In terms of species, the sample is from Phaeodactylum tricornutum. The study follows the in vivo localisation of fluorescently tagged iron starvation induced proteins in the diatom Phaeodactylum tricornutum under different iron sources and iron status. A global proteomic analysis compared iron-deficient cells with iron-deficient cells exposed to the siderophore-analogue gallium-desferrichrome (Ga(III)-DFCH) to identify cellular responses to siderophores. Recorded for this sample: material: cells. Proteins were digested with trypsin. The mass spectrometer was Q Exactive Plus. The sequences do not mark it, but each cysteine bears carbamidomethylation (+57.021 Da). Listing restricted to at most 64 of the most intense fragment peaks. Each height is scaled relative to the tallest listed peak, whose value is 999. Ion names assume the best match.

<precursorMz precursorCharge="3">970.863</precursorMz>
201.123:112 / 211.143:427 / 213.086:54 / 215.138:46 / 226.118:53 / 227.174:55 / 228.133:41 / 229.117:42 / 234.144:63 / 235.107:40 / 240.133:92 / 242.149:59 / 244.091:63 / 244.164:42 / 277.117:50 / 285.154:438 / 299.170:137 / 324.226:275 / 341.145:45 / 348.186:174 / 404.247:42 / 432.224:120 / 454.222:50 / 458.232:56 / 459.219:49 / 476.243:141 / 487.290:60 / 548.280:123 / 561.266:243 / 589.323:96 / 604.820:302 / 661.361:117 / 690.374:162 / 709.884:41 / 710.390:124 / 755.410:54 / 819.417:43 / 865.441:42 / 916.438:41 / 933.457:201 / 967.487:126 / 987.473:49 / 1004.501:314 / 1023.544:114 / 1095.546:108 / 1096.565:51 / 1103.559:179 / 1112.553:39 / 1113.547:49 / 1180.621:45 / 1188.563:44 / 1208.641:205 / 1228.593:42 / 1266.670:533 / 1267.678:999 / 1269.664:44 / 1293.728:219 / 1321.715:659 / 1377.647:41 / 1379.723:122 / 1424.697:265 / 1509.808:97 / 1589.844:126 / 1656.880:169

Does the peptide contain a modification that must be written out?
Nope.

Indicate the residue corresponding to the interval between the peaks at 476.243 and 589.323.
The residue matching the gap of 113.080 is leucine or isoleucine (L/I), residue mass 113.084.

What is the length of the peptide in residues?
The peptide is 26 residues long.

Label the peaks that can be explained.
1321.72,b12
285.15,int. VAN
211.14,int. LP
1004.50,y9
604.82,b11++
324.23,int. LLP
1293.73,a12
1208.64,b11
933.46,y8
1103.56,y10
348.19,y3
690.37,y6
476.24,y4
299.17,b3
1589.84,y14
967.49,b9
548.28,b10++
1379.72,y12
661.36,b12++
1095.55,b10
589.32,y5
244.09,int. DQ
234.14,y2
487.29,int. PLLY
242.15,int. LQ
458.23,y4-H2O
227.17,int. LL
755.41,b7
213.09,int. PD
459.22,y4-NH3
987.47,y9-NH3
215.14,int. TL
341.15,int. PDQ
819.42,y7
709.88,b13++
916.44,y8-NH3

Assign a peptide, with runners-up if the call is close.
NALQTARPDQLLPLLYVANETLQNSK (confidence 99%)

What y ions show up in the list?
y2, y3, y4, y5, y6, y7, y8, y9, y10, y12 and y14.

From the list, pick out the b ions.
b3, b7, b9, b10, b11, b12 and b13.